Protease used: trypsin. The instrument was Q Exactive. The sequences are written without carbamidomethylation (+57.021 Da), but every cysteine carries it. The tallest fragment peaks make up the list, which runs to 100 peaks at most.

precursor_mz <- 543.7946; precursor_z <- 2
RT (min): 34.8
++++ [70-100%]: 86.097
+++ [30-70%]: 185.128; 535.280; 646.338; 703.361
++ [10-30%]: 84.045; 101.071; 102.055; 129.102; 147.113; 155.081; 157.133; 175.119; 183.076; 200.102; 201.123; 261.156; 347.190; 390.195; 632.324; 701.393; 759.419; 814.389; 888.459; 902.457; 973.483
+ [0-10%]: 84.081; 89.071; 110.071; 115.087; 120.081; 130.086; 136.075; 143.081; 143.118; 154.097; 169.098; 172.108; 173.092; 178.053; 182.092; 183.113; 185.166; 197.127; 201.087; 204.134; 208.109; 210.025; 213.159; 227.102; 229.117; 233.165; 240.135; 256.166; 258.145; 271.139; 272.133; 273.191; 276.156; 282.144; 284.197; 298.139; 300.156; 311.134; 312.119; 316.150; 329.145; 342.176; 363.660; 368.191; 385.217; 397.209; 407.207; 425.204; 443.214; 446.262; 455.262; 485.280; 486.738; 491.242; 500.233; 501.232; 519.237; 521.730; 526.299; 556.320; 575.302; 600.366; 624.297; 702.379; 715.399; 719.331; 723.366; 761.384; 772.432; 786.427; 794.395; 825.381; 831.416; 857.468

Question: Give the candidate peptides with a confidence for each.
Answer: IAAQALEEGGK
Posterior probability: 0.99
Other contenders: n/a

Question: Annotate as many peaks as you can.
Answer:
84.045 → imm. E-H2O
84.081 → imm. K-NH3
86.097 → imm. L/I
101.071 → imm. Q
102.055 → imm. E
115.087 → internal AA-CO
129.102 → y_1-H2O
130.086 → y_1-NH3
143.081 → internal AA
147.113 → y_1
157.133 → a_2
185.128 → b_2
204.134 → y_2
256.166 → b_3
261.156 → y_3
271.139 → internal AAQ
342.176 → internal AAQA
390.195 → y_4
407.207 → y_8-H2O++
443.214 → y_9-NH3++
455.262 → b_5
501.232 → y_5-H2O
519.237 → y_5
535.280 → precursor-NH3++
632.324 → y_6
703.361 → y_7
814.389 → y_8-NH3
831.416 → y_8
902.457 → y_9
973.483 → y_10
Likely also present: QAEIAEVAEK/2 at m/z 544.29, with b_2 200.102, y_2 276.156, b_3 329.145, y_3 347.190, y_4 446.262, y_5 575.302, y_6 646.338, y_7 759.419